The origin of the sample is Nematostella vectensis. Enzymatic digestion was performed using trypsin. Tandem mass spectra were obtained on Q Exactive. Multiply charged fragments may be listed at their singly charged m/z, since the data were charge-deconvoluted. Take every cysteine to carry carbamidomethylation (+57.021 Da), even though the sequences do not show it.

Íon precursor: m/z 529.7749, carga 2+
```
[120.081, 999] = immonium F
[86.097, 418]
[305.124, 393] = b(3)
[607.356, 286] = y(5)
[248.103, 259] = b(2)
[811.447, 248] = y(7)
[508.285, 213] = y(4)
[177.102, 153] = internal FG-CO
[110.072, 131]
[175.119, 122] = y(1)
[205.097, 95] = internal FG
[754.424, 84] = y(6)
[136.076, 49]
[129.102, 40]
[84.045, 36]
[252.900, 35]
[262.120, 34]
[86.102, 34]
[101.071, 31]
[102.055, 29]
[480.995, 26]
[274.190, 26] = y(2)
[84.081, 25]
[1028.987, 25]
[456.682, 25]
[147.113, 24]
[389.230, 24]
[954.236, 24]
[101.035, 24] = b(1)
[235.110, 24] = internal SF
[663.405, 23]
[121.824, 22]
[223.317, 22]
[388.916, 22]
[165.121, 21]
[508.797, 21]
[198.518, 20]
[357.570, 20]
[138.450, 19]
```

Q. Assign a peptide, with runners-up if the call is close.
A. (carb)-GFGFVSFVR
Posterior probability: 90%
Alternatives: nothing close